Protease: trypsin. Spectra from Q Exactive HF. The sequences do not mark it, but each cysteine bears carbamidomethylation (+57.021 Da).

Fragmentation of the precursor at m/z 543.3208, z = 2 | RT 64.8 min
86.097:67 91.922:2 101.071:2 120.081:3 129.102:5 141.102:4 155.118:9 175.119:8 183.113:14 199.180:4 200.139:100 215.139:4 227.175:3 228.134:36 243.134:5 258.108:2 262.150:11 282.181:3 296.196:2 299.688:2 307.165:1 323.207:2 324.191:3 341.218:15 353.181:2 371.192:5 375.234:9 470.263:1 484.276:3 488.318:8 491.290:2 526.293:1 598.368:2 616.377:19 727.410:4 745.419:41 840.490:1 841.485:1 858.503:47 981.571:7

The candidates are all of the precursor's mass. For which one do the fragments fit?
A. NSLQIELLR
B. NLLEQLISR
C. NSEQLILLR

NLLEQLISR (B).

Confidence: 0.99
Peak labels: 86.097 = imm L/I, 101.071 = imm Q, 175.119 = y(1), 199.180 = int. LL-28, 200.139 = a(2), 215.139 = int. LE-28, 227.175 = int. LL, 228.134 = b(2), 243.134 = int. LE, 258.108 = int. EQ, 262.150 = y(2), 299.688 = y(5)-18(2+), 323.207 = b(3)-18, 324.191 = b(3)-17, 341.218 = b(3), 353.181 = int. LEQ-18, 371.192 = int. LEQ, 375.234 = y(3), 470.263 = b(4), 484.276 = int. LLEQ, 488.318 = y(4), 598.368 = y(5)-18, 616.377 = y(5), 727.410 = y(6)-18, 745.419 = y(6), 840.490 = y(7)-18, 841.485 = y(7)-17, 858.503 = y(7)